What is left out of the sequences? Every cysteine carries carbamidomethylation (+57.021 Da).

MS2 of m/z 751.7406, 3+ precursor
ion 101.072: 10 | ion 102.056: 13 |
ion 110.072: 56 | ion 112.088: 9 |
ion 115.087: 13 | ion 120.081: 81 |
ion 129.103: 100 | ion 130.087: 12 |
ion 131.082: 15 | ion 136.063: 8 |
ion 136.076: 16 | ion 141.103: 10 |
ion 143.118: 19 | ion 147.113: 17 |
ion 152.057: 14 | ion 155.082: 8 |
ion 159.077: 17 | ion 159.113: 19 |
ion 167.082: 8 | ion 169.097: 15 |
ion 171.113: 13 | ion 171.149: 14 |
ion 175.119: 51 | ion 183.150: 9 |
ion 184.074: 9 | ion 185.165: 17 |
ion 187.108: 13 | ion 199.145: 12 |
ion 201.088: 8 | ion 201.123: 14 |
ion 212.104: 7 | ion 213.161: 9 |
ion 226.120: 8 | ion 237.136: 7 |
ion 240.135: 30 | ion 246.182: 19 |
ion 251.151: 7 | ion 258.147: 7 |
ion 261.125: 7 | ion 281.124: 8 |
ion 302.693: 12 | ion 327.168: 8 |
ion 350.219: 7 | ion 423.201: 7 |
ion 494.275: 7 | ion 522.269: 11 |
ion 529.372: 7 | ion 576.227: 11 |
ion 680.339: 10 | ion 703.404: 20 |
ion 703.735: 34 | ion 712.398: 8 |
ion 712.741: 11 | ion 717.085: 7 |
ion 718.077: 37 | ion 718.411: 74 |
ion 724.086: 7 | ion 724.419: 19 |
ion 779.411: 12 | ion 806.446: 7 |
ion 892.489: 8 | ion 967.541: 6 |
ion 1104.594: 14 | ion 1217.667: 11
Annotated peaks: 246.182 y2 +KV; 529.372 y5 +LGL; 1104.594 y10; 159.077 b2 +AS; 258.147 b3 +V; 718.411 y13-18(2+); 240.135 b3-18; 327.168 b4-18; 131.082 a2; 350.219 int. LHV; 423.201 int. GDLH; 102.056 imm(E); 110.072 imm(H); 136.076 imm(Y)
Likeliest peptide: ASVSAVGDLHVLPYAEDLGLKV (confidence 90%)
PTMs: none
Precursor mass error: -2.3 ppm
Bonds covered: 5 of 21
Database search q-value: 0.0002
From protein: Cytochrome b-c1 complex subunit 2, mitochondrial (ucr-1, O60044)
Position in protein: 433-454
Taxon: Neurospora crassa
Precursor neutral mass: 2252.200 Da
Residues whose order the peaks leave open: A1-S2, S4-L12, P13-D17, L18-L20, K21-V22

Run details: Biological source: Neurospora crassa. Protease for the digest: trypsin. Measurements were performed with Q Exactive as the instrument.